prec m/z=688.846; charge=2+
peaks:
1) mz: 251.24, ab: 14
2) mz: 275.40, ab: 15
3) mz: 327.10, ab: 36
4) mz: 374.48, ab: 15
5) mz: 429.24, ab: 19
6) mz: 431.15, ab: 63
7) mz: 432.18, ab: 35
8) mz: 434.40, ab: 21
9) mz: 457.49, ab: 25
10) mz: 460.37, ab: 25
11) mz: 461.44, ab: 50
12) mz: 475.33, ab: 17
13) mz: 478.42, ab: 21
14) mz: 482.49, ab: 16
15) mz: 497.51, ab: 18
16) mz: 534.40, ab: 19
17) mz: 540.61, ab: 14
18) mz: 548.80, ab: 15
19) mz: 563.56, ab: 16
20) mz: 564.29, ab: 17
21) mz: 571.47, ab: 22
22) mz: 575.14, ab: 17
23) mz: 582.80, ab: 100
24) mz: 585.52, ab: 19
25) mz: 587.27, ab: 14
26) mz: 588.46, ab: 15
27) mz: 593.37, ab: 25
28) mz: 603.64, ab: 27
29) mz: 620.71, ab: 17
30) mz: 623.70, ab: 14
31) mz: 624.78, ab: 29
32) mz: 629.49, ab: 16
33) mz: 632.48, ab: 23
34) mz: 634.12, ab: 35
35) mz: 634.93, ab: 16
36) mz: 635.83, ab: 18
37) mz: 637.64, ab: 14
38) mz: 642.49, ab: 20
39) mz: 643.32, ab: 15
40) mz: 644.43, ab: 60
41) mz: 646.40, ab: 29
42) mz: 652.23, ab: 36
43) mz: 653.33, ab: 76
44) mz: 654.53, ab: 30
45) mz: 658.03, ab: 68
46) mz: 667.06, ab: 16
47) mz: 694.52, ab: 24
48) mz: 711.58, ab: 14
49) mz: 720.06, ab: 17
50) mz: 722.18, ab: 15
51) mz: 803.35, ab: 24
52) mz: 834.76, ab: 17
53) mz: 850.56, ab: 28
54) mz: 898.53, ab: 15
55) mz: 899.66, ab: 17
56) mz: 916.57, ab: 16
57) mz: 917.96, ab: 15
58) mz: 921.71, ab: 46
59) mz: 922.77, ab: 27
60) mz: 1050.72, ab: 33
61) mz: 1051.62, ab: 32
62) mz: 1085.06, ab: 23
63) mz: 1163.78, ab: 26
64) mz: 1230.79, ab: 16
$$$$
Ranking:
1. NVLEAC(cam)SAASVQK 0.99
Matched intensity: 21% | Precursor neutral mass: 1375.677 Da | Order not shown by the fragments: N1-V2, C6-S7
Ions assigned:
461.44,y4
921.71,y9
1050.72,y10
850.56,y8
603.64,y6
922.77,y9 isotope
1163.78,y11
585.52,y6-H2O
899.66,b9-NH3
916.57,b9
1230.79,b12
374.48,y3
898.53,b9-H2O
275.40,y2

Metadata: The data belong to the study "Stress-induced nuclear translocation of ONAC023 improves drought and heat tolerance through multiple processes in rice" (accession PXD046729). Sample source (organism): Oryza sativa. Seedlings crosslinked with EGS and formaldehyde, proteins extracted and immunoprecipitated with anti-FLAG magnetic beads, eluted, briefly run on SDS-PAGE, in-gel trypsin digestion; LC-MS/MS on Orbitrap Velos Pro. Recorded for this sample: strain: Zhonghua 11 (japonica); material: seedlings; extract: anti-FLAG immunoprecipitation, in-gel trypsin digest. Source instrument: LTQ Orbitrap Velos. Fragments were measured at unit resolution, so match them within 0.5 m/z.